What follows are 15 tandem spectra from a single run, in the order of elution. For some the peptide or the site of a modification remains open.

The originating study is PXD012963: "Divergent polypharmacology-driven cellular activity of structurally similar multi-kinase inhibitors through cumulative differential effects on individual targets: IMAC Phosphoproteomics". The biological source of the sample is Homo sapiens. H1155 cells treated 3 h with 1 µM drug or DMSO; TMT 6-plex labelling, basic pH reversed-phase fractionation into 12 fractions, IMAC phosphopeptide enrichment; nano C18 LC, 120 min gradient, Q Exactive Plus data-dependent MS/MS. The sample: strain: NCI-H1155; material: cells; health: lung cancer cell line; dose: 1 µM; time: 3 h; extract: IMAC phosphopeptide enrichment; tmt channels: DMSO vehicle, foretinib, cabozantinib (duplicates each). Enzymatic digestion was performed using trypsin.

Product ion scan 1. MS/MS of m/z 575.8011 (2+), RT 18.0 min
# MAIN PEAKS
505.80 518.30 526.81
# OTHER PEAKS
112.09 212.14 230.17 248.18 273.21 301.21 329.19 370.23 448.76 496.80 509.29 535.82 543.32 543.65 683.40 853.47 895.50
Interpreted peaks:
* 112.09 = imm R-NH3
* 230.17 = tag ion
* 273.21 = a1
* 301.21 = b1
* 329.19 = y3
* 370.23 = b2-H3PO4
* 526.81 = precursor-H3PO4^2+
* 683.40 = y6
ID: (tmt)-AS(ph)PTRGPR, 0.90
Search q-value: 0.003 | Taxon: Homo sapiens | Precursor neutral mass: 1149.588 Da

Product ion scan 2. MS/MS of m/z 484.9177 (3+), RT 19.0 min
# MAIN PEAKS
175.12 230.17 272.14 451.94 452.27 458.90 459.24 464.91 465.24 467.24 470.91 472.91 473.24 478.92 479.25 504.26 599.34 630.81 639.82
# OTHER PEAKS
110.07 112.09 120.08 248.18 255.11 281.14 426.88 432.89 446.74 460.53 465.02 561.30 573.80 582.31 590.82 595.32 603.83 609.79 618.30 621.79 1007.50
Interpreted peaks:
* 112.09 = imm R-NH3
* 120.08 = imm F
* 175.12 = y1
* 230.17 = tag ion
* 272.14 = y2-H2O
* 281.14 = y4^2+
* 446.74 = b5^2+
* 478.92 = precursor-H2O^3+
* 479.25 = precursor-NH3^3+
* 504.26 = b6^2+
* 573.80 = b7-NH3^2+
* 582.31 = b7^2+
* 599.34 = b3-NH3
* 639.82 = b8^2+
* 1007.50 = b6
ID: (tmt)-TREFEDRDR, 0.90
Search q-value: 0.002 | Taxon: Homo sapiens | Precursor neutral mass: 1451.731 Da

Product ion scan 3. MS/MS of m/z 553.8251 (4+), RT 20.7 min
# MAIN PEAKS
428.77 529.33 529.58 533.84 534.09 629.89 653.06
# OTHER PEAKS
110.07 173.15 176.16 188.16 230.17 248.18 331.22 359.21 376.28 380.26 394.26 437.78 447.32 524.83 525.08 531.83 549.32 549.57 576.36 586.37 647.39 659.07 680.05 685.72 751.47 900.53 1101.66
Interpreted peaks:
* 230.17 = tag ion
* 331.22 = a1
* 359.21 = b1
* 376.28 = y1
* 394.26 = b3^2+
* 428.77 = b4-H3PO4^2+
* 447.32 = y2
* 529.33 = precursor-H3PO4^4+
* 529.58 = precursor-H3PO4^4+ 13C
* 531.83 = y5^2+
* 549.32 = precursor-H2O^4+
* 549.57 = precursor-NH3^4+
* 576.36 = y3
* 629.89 = y7^2+
ID: (tmt)-EAK(tmt)S(ph)PVK(tmt)EEAK(tmt), 0.99
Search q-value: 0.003 | Taxon: Homo sapiens | Precursor neutral mass: 2211.271 Da

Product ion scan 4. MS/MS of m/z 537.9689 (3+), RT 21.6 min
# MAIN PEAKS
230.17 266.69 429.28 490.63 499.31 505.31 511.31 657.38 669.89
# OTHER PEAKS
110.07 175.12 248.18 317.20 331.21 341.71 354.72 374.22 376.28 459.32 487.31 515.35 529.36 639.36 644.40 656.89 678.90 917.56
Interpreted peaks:
* 175.12 = y1
* 230.17 = tag ion
* 266.69 = y2^2+
* 317.20 = b1
* 331.21 = y3^2+
* 374.22 = b2
* 429.28 = y5^2+
* 459.32 = a3
* 487.31 = b3
* 505.31 = precursor-H3PO4^3+
* 515.35 = y2-NH3
* 644.40 = y3-NH3
* 657.38 = b5-H3PO4
ID: (tmt)-SGITS(ph)PVEK(tmt)R, 0.85; alternatively (tmt)-SGIT(ph)SPVEK(tmt)R, 0.10
The site of the modification is ambiguous.
Taxon: Homo sapiens | Precursor neutral mass: 1610.885 Da

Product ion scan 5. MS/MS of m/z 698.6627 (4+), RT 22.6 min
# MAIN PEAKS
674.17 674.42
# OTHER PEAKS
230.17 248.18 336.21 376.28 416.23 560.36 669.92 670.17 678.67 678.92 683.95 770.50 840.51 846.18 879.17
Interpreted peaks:
* 230.17 = tag ion
* 376.28 = y1
* 416.23 = b2
* 560.36 = y3
* 674.17 = precursor-H3PO4^4+
* 674.42 = precursor-H3PO4^4+ 13C
* 683.95 = y9^2+
* 770.50 = y5
ID: (tmt)-ADSRES(ph)LK(tmt)PAAK(tmt)PLPSK(tmt), 0.45; alternatively (tmt)-ADS(ph)RESLK(tmt)PAAK(tmt)PLPSK(tmt), 0.45
The site of the modification is ambiguous.
Taxon: Homo sapiens | Precursor neutral mass: 2790.622 Da

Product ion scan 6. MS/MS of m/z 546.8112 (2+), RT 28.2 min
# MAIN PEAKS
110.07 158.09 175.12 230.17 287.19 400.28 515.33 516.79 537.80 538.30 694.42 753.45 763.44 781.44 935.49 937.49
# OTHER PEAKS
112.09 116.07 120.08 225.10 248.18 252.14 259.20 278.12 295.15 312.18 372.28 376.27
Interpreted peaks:
* 110.07 = imm H
* 112.09 = imm R-NH3
* 120.08 = imm F
* 158.09 = y1-NH3
* 175.12 = y1
* 225.10 = int(SH)
* 230.17 = tag ion
* 259.20 = a1
* 287.19 = b1
* 295.15 = y2-NH3
* 312.18 = y2
* 372.28 = a2
* 400.28 = b2
* 537.80 = precursor-H2O^2+
* 538.30 = precursor-NH3^2+
* 694.42 = b4
* 753.45 = a5
* 763.44 = b5-H2O
* 781.44 = b5
ID: (tmt)-GIFFSHR, 0.95
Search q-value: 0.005 | Taxon: Homo sapiens | Precursor neutral mass: 1091.608 Da

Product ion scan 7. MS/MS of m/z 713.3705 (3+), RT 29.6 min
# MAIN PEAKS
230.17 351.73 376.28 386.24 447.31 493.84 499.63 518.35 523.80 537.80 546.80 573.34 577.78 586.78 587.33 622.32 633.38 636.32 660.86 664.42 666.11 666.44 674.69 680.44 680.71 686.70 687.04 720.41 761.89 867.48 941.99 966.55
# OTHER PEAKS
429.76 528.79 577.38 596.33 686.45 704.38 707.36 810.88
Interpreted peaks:
* 230.17 = tag ion
* 351.73 = b2^2+
* 376.28 = y1
* 386.24 = b3-H3PO4^2+
* 429.76 = b4-H3PO4^2+
* 447.31 = y2
* 518.35 = y3
* 537.80 = b6-H3PO4^2+
* 577.78 = b6-H2O^2+
* 586.78 = b6^2+
* 587.33 = b7-H3PO4^2+
* 633.38 = y4
* 636.32 = b7^2+
* 660.86 = b8-H3PO4^2+
* 680.71 = precursor-H3PO4^3+
* 704.38 = b9-H3PO4^2+
* 707.36 = precursor-H2O^3+
* 720.41 = y5
* 761.89 = b10-H3PO4^2+
* 810.88 = b10^2+
* 867.48 = y6
* 966.55 = y7
ID: (tmt)-K(tmt)DS(ph)SSEVFSDAAK(tmt), 0.90; alternatively (tmt)-K(tmt)DSS(ph)SEVFSDAAK(tmt), 0.05
The site of the modification is ambiguous.
Taxon: Homo sapiens | Precursor neutral mass: 2137.090 Da

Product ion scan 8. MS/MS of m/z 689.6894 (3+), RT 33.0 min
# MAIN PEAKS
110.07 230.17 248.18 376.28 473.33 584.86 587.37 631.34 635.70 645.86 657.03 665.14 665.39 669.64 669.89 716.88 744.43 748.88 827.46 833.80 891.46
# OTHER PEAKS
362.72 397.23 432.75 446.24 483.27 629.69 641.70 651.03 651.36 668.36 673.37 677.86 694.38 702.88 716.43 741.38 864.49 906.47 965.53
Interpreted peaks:
* 110.07 = imm H
* 230.17 = tag ion
* 362.72 = y4^2+
* 376.28 = y1
* 397.23 = y5-H3PO4^2+
* 432.75 = y6-H3PO4^2+
* 473.33 = y2
* 483.27 = y7-H3PO4^2+
* 587.37 = y3
* 631.34 = b4
* 657.03 = precursor-H3PO4^3+
* 668.36 = precursor-CH4SO^3+
* 716.43 = a5
* 744.43 = b5
* 748.88 = b12-H3PO4^2+
* 827.46 = b6-CH4SO
* 864.49 = y6-H3PO4
* 891.46 = b6
* 965.53 = y7-H3PO4
ID: (tmt)-LC(cam)AGIM(ox)ITAS(ph)HNPK(tmt), 0.99
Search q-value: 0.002 | Taxon: Homo sapiens | Precursor neutral mass: 2066.046 Da

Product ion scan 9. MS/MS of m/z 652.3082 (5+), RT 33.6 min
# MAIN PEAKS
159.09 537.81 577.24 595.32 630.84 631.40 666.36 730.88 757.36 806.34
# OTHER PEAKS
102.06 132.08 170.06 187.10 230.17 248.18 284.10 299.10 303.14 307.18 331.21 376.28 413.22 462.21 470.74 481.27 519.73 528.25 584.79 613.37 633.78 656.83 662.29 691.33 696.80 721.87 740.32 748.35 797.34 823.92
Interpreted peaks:
* 102.06 = imm E
* 159.09 = imm W
* 230.17 = tag ion
* 307.18 = b4-H3PO4^2+
* 331.21 = y3^2+
* 376.28 = y1
* 413.22 = b6-H3PO4^2+
* 462.21 = b6^2+
* 470.74 = b7-H3PO4^2+
* 481.27 = y6^2+
* 519.73 = b7^2+
* 528.25 = b8-H3PO4^2+
* 537.81 = y7^2+
* 577.24 = b8^2+
* 584.79 = b9-H3PO4^2+
* 595.32 = y8^2+
* 630.84 = y9^2+
* 633.78 = b9^2+
* 656.83 = b11-H3PO4^2+
* 662.29 = b10^2+
* 666.36 = y10^2+
* 696.80 = b11-H2O^2+
* 721.87 = y11-H2O^2+
* 730.88 = y11^2+
* 740.32 = b12-H2O^2+
* 757.36 = b13-H3PO4^2+
* 797.34 = b13-H2O^2+
* 806.34 = b13^2+
* 823.92 = y12^2+
ID: (tmt)-RSAS(ph)PDDDLGSSNWEAADLGNEERK(tmt), 0.80; alternatively (tmt)-RS(ph)ASPDDDLGSSNWEAADLGNEERK(tmt), 0.15
The site of the modification is ambiguous.
Taxon: Homo sapiens | Precursor neutral mass: 3256.505 Da

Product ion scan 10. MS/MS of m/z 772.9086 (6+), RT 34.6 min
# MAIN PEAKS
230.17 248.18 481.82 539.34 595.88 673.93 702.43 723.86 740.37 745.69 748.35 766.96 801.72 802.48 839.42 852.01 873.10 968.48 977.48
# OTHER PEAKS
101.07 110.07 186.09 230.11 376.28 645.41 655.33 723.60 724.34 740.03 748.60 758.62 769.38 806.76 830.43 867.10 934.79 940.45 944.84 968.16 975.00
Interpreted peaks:
* 101.07 = imm Q
* 186.09 = int(QG)
* 230.11 = int(TQ)
* 230.17 = tag ion
* 376.28 = y1
* 481.82 = y5^2+
* 539.34 = y6^2+
* 595.88 = y7^2+
* 645.41 = y8^2+
* 673.93 = y9^2+
* 702.43 = y10^2+
* 745.69 = b20^3+
* 766.96 = y11^2+
* 801.72 = b22^3+
* 802.48 = y12^2+
* 839.42 = b23^3+
* 852.01 = y13^2+
* 873.10 = b24^3+
* 934.79 = b26^3+
* 977.48 = b27^3+
ID: (tmt)-S(ph)LDGAAAVDSADRSPRPTSAPAITQGQVAEGGVLDASAK(tmt)K(tmt), 0.65; alternatively (tmt)-SLDGAAAVDSADRS(ph)PRPTSAPAITQGQVAEGGVLDASAK(tmt)K(tmt), 0.10
The site of the modification is ambiguous.
Precursor neutral mass: 4631.408 Da

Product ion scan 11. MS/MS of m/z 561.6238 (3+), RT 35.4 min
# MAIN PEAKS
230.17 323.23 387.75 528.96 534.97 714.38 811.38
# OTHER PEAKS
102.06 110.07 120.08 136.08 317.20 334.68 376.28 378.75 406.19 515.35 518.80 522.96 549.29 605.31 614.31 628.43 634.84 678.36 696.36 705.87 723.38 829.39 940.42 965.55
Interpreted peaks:
* 102.06 = imm E
* 120.08 = imm F
* 136.08 = imm Y
* 230.17 = tag ion
* 317.20 = b1
* 323.23 = y3^2+
* 376.28 = y1
* 378.75 = y4-H2O^2+
* 387.75 = y4^2+
* 515.35 = y2-NH3
* 518.80 = y6^2+
* 528.96 = precursor-H3PO4^3+
* 549.29 = b3-H3PO4
* 605.31 = b8-H3PO4^2+
* 628.43 = y3-NH3
* 634.84 = y8-H3PO4^2+
* 696.36 = b4-H3PO4
* 811.38 = b5-H3PO4
* 940.42 = b6-H3PO4
ID: (tmt)-SYS(ph)FDEIRK(tmt), 0.98
Taxon: Homo sapiens | Precursor neutral mass: 1681.850 Da

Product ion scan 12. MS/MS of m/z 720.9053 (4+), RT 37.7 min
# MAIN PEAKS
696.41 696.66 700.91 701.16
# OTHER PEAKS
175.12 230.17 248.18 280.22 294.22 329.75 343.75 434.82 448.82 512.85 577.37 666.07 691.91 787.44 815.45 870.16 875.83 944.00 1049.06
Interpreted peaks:
* 175.12 = y1
* 230.17 = tag ion
* 294.22 = b1^2+
* 343.75 = b2^2+
* 448.82 = b4^2+
* 512.85 = b5^2+
* 577.37 = b6^2+
* 696.41 = precursor-H3PO4^4+
* 696.66 = precursor-H3PO4^4+ 13C
* 787.44 = y7
* 815.45 = y13-H3PO4^2+
* 944.00 = y15-H3PO4^2+
* 1049.06 = y17-H3PO4^2+
ID: (tmt)-K(tmt)VPLQEGPK(tmt)S(ph)FDGNTLLNR, 0.90
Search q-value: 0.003 | Taxon: Homo sapiens | Precursor neutral mass: 2879.592 Da

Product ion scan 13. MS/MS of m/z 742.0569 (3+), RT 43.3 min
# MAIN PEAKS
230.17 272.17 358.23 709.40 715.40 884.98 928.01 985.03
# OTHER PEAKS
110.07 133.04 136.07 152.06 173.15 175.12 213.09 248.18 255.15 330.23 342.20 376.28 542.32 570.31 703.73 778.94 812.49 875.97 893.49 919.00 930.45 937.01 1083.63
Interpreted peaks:
* 133.04 = imm C(cam)
* 175.12 = y1
* 213.09 = int(PD)
* 230.17 = tag ion
* 255.15 = y2-NH3
* 272.17 = y2
* 330.23 = a1
* 358.23 = b1
* 570.31 = b3
* 709.40 = precursor-H3PO4^3+
* 778.94 = y13-H3PO4^2+
* 812.49 = y6-H3PO4
* 884.98 = b13-NH3^2+
* 928.01 = b14-H3PO4^2+
* 930.45 = b6
ID: (tmt)-QPDISC(cam)ILGTGGK(tmt)S(ph)PR, 0.98
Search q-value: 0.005 | Taxon: Homo sapiens | Precursor neutral mass: 2223.149 Da

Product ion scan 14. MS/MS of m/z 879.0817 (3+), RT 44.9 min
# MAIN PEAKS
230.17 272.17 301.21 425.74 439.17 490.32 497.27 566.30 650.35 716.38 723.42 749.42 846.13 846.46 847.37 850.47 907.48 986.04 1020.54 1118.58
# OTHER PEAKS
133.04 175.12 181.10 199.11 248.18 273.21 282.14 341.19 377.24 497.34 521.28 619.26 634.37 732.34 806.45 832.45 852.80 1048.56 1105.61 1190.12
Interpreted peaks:
* 133.04 = imm C(cam)
* 175.12 = y1
* 230.17 = tag ion
* 272.17 = y2
* 341.19 = y3-H3PO4
* 377.24 = b1
* 439.17 = y3
* 490.32 = b2
* 619.26 = y5-CH4SO
* 650.35 = b3
* 732.34 = y6-CH4SO
* 749.42 = b4
* 832.45 = b5-H2O
* 847.37 = y7-CH4SO
* 850.47 = b5
* 1048.56 = b7
ID: (tmt)-FIC(cam)VTPTTC(cam)SNTIDLPM(ox)S(ph)PR, 0.65; alternatively (tmt)-FIC(cam)VTPTT(ph)C(cam)SNTIDLPM(ox)SPR, 0.10; alternatively (tmt)-FIC(cam)VTPTTC(cam)S(ph)NTIDLPM(ox)SPR, 0.05
The site of the modification is ambiguous.
Taxon: Homo sapiens | Precursor neutral mass: 2634.223 Da

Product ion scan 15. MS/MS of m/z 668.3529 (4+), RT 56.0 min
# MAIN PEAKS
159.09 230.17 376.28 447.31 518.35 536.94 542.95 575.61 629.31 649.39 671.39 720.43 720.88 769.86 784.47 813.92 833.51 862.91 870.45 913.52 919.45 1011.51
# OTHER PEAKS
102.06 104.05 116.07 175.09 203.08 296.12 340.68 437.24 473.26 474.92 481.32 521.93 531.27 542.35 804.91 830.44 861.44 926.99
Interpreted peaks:
* 102.06 = imm E
* 104.05 = imm M
* 159.09 = imm W
* 175.09 = int(AM-CO)
* 203.08 = int(AM)
* 230.17 = tag ion
* 376.28 = y1
* 447.31 = y2
* 473.26 = b2
* 518.35 = y3
* 629.31 = b4-H3PO4
* 649.39 = y4
* 720.43 = y5
* 720.88 = b9-H3PO4^2+
* 769.86 = b9^2+
* 813.92 = b10-H3PO4^2+
* 833.51 = y6
* 862.91 = b10^2+
* 870.45 = b11-H3PO4^2+
* 919.45 = b11^2+
* 1011.51 = b13^2+
ID: (tmt)-ENSS(ph)PENK(tmt)NWLLAMAAK(tmt), 0.70; alternatively (tmt)-ENS(ph)SPENK(tmt)NWLLAMAAK(tmt), 0.30
The site of the modification is ambiguous.
Taxon: Homo sapiens | Precursor neutral mass: 2669.382 Da